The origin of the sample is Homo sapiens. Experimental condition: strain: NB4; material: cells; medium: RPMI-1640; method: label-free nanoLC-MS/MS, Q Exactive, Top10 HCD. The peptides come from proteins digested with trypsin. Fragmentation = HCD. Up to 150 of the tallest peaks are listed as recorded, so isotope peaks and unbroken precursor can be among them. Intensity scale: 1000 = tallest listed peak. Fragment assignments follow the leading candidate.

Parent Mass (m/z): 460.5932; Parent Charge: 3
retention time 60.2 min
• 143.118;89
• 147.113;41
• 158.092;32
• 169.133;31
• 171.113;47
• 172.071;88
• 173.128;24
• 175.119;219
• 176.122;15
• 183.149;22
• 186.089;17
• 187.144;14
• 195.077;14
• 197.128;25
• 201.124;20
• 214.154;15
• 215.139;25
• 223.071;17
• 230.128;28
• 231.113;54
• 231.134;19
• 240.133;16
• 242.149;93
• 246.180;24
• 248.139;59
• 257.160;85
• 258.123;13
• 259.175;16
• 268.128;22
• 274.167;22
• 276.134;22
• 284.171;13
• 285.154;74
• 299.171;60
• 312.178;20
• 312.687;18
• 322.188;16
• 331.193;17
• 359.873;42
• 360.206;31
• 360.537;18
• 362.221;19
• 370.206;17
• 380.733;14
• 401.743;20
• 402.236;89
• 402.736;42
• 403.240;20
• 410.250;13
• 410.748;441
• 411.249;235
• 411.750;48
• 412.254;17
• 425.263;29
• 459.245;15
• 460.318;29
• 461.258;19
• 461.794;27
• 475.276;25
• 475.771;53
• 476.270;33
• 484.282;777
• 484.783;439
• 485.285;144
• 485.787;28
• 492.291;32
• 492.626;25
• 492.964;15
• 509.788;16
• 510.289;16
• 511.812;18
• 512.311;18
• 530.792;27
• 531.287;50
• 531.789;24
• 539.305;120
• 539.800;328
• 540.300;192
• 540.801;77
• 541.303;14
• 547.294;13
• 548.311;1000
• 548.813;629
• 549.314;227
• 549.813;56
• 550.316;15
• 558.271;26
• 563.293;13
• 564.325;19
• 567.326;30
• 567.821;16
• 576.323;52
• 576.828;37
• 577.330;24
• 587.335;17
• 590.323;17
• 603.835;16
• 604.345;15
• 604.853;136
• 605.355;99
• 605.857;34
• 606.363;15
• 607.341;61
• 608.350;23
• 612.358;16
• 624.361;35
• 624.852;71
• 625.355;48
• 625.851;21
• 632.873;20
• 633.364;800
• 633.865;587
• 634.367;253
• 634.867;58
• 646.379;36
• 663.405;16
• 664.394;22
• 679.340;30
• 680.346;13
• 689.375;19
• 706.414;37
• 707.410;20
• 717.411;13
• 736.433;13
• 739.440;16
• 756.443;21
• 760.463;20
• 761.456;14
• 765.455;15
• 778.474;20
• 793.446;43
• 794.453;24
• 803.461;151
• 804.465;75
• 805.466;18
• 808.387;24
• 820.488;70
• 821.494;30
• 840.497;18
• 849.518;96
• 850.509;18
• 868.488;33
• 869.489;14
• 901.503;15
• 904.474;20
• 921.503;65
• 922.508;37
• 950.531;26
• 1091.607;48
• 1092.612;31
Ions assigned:
y1	175.12
y2	312.18
y5²⁺	312.69
y6²⁺	362.22
y7	820.49
y7²⁺	410.75
y8²⁺	484.28
y9²⁺	548.31
y10²⁺	604.85
y11²⁺	633.36
b2	172.07
b3	285.15
y1-NH3	158.09
y5-NH3	607.34
y6-NH3	706.41
y7-NH3	803.46
y7-NH3²⁺	402.24
y8-NH3	950.53
y8-NH3²⁺	475.77
y9-NH3²⁺	539.80
y11-NH3²⁺	624.85
a3	257.16
GL-CO internal	143.12
PV-CO internal	169.13
GL internal	171.11
PV internal	197.13
LQ-CO internal	214.15
LQ internal	242.15
QF-CO internal	248.14
QF internal	276.13
GLQ internal	299.17
PVGR internal	410.25
PVGRVH internal	646.38
y1+i	176.12
y7-NH3²⁺+i	402.74
y7-NH3²⁺+2i	403.24
y7²⁺+i	411.25
y7²⁺+2i	411.75
y7²⁺+3i	412.25
y8-NH3²⁺+i	476.27
y8²⁺+i	484.78
y8²⁺+2i	485.29
y8²⁺+3i	485.79
y9-NH3²⁺+i	540.30
y9-NH3²⁺+2i	540.80
y9-NH3²⁺+3i	541.30
y9²⁺+i	548.81
y9²⁺+2i	549.31
y9²⁺+3i	549.81
y10²⁺+i	605.36
y10²⁺+2i	605.86
y10²⁺+3i	606.36
y5-NH3+i	608.35
y11-NH3²⁺+i	625.36
y11-NH3²⁺+2i	625.85
y11²⁺+i	633.87
y11²⁺+2i	634.37
y11²⁺+3i	634.87
y7-NH3+i	804.47
y7-NH3+2i	805.47
y7+i	821.49
Putative peptide: (+43.01)-AGLQFPVGRVHR 99%
PTMs: carbamylation on the N-terminus; Molecular formula: C61H98N22O15; Theoretical neutral mass: 1378.7582 Da; Intensity explained: 79%; Neutral mass: 1378.758 Da; Residues the ladder does not order: G8-V10